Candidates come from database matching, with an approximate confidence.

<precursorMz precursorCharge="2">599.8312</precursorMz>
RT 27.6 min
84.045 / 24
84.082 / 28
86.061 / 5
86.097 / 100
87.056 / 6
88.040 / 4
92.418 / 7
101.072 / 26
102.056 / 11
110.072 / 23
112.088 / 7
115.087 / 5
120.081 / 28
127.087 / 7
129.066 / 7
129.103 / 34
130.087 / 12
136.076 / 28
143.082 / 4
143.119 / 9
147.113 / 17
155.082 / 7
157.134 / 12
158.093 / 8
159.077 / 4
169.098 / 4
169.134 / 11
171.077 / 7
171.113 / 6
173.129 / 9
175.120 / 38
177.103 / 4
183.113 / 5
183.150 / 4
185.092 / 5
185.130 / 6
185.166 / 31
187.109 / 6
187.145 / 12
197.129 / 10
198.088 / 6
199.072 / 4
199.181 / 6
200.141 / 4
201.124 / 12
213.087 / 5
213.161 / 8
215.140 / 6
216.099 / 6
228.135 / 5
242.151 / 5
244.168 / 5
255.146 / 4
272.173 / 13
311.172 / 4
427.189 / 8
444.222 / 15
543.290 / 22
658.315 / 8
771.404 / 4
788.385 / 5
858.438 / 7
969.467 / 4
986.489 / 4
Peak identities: imm Q-NH3 = 84.045 | imm L/I = 86.097 | imm D = 88.040 | imm Q = 101.072 | imm R-NH3 = 112.088 | y1-NH3 = 158.093 | y1 = 175.120 | a2 = 185.166 | b2 = 213.161 | y4-NH3 = 427.189 | y4 = 444.222 | y5 = 543.290 | y6 = 658.315 | y7 = 771.404 | y8 = 858.438 | y9-NH3 = 969.467 | y9 = 986.489
Putative IDs:
- LVQSLDVGPDR (high, 99%)
Calculated monoisotopic mass: 1197.6354 Da | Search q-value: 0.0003 | Protein: Collagen type VI alpha 3 chain (COL6A3, A0A286XZP1) | Protein positions: 417-427 | Residues the ladder does not order: L1-V2, G8-D10

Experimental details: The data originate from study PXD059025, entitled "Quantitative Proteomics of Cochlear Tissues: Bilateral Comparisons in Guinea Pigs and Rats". Species in the dataset: Rattus norvegicus and Cavia porcellus. Whole cochlear tissue from healthy guinea pigs and rats was profiled by label-free proteomics to build a cochlear proteome for each species and to compare protein expression between left and right ears. Proteins were separated by SDS-PAGE and gel slices analysed separately; only a subset of gel-slice runs from one animal per species is present here. Sample conditions: run type: fraction series; material: cochlea (whole tissue); health: healthy; extract: SDS-PAGE in-gel trypsin digest; fraction: gel slice 2. The digestion used trypsin. The instrument in this experiment was Q Exactive; ions were fragmented by HCD.